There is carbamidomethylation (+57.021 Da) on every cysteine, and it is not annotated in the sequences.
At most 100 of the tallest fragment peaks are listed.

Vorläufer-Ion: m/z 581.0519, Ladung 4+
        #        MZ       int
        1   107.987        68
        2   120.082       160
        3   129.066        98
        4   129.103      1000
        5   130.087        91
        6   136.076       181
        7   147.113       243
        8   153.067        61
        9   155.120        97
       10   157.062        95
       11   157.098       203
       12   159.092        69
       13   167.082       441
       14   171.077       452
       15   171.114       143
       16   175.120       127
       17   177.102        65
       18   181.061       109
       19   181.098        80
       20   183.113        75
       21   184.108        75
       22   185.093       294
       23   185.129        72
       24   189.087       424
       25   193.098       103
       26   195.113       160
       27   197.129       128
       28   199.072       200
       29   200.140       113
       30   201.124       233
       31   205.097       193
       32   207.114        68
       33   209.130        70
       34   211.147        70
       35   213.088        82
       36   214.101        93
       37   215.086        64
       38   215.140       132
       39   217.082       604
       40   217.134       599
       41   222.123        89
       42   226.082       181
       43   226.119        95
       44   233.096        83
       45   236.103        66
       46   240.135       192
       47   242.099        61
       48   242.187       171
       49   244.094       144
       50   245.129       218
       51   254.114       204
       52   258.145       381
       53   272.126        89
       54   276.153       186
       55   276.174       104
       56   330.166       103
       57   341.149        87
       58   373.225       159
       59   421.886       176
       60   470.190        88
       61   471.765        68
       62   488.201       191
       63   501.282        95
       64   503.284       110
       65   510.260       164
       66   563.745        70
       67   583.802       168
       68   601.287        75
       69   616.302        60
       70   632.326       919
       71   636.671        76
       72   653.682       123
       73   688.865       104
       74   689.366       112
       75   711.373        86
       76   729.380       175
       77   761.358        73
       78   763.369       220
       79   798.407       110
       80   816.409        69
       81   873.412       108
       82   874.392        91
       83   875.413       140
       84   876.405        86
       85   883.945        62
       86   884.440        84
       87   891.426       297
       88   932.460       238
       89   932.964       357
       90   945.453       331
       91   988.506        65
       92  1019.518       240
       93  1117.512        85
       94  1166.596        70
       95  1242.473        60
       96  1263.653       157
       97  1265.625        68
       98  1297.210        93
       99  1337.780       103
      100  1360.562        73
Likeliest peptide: TDLKPSSSELPFKQMENIEK (confidence 99%)
Molecular formula: C101H165N25O35S | Calculated mass: 2320.1621 Da | Matched intensity: 54% | Order taken from the database: T1-D2, N17-I18
Marked peaks: 147.113 -> y1, 276.153 -> y2, 503.284 -> y4, 632.326 -> y5, 763.369 -> y6, 891.426 -> y7, 1019.518 -> y8, 510.260 -> y8^2+, 1166.596 -> y9, 583.802 -> y9^2+, 1263.653 -> y10, 421.886 -> y10^3+, 688.865 -> y11^2+, 883.945 -> y15^2+, 932.460 -> y16^2+, 217.082 -> b2, 330.166 -> b3, 729.380 -> b7, 816.409 -> b8, 945.453 -> b9, 129.103 -> y1-H2O, 130.087 -> y1-NH3, 258.145 -> y2-H2O, 873.412 -> y7-H2O, 874.392 -> y7-NH3, 875.413 -> y15-NH3^2+, 199.072 -> b2-H2O, 711.373 -> b7-H2O, 798.407 -> b8-H2O, 189.087 -> a2, 254.114 -> int. PSS-H2O, 272.126 -> int. PSS, 373.225 -> int. PFK, 488.201 -> int. PSSSE, 501.282 -> int. PFKQ, 601.287 -> int. PSSSEL, 120.082 -> F immonium, 689.366 -> y11^2+ isotope, 884.440 -> y15^2+ isotope, 932.964 -> y16^2+ isotope

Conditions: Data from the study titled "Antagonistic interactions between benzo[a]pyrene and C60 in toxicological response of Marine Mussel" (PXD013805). In terms of species, the sample is from Mytilus galloprovincialis. Recorded for this sample: material: digestive gland. Protein digestion was performed with trypsin. MS instrument: LTQ Orbitrap Velos.